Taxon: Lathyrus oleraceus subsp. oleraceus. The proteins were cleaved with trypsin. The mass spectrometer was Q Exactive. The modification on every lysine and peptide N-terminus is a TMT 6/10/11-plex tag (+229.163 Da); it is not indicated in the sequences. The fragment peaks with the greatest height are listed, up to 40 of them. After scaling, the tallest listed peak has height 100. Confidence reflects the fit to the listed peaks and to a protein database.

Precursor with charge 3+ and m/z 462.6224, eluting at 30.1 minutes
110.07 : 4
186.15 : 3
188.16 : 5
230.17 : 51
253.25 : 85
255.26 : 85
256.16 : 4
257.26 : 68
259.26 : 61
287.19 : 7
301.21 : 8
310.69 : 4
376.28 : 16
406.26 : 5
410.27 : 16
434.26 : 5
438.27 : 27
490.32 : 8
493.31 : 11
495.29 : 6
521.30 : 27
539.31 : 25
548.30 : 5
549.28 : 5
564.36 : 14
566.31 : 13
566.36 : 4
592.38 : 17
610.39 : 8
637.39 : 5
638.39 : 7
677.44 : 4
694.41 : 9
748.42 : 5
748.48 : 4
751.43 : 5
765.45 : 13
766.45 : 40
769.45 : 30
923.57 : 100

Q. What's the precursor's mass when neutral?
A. The expression (m/z − 1.00728) × 3 evaluates to 1384.845 Da.

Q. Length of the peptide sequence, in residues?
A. 9 amino acid residues.

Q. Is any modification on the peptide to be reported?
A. Modifications to report: none.

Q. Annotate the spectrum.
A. y1 = 376.28, y3 = 564.36, y4 = 677.44, y5 = 748.48, b1 = 301.21, b2 = 438.27, b3 = 539.31, b4 = 638.39, b3-H2O = 521.30, b4-H2O^2 = 310.69, a2 = 410.27, a4 = 610.39, H immonium = 110.07, cleaved tag = 230.17

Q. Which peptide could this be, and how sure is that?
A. AHTVALTSK
Match probability: 0.99
Also possible: none

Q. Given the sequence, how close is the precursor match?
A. A theoretical m/z of 462.6221 puts the error at +0.7 ppm.

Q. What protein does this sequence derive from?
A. RCC1-like domain-containing protein (KIW84_024599, A0A9D4YM00, Pisum sativum), residues 385 to 393.

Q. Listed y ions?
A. y1, y3, y4 and y5.